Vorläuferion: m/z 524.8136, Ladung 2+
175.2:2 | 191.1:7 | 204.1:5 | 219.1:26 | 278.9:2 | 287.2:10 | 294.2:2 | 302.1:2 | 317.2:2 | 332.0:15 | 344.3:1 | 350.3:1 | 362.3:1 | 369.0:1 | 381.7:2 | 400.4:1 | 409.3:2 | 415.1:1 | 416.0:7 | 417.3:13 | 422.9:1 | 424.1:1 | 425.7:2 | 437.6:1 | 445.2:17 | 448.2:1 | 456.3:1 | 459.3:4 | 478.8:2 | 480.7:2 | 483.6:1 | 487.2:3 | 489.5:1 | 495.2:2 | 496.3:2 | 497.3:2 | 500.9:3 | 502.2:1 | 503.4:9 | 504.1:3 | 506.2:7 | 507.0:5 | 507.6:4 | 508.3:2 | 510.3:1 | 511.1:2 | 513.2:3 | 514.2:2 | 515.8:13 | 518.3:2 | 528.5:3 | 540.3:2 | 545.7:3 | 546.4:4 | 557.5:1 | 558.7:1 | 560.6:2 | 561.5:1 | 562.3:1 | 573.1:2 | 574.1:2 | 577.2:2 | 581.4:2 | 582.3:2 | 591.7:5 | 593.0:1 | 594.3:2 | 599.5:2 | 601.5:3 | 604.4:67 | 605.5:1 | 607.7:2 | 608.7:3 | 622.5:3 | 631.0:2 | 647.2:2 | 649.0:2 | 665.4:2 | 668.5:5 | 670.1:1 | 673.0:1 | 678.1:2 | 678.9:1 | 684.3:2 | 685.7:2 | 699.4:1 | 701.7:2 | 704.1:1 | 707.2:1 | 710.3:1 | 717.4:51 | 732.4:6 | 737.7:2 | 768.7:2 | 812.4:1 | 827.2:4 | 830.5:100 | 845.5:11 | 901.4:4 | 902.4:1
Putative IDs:
1. FALITWIGK | 0.99
Modifications: none | Share of listed intensity explained: 66% | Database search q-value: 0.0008 | Observed mass: 1047.613 Da | Residues the ladder does not order: G8-K9
Fragment annotation: 204.1 y2, 317.2 y3, 503.4 y4, 604.4 y5, 717.4 y6, 830.5 y7, 901.4 y8, 219.1 b2, 332.0 b3, 445.2 b4, 546.4 b5, 732.4 b6, 845.5 b7, 191.1 a2, 417.3 a4, 518.3 a5, 515.8 prec-H2O++, 605.5 y5 iso1, 902.4 y8 iso1

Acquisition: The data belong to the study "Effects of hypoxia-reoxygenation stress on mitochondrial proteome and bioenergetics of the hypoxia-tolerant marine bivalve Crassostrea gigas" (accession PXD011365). organism=Magallana gigas. Experimental condition: material: gill mitochondria. The peptides result from digestion with trypsin. Acquired with CID fragmentation. Expect fragment mass errors of up to 0.5 m/z.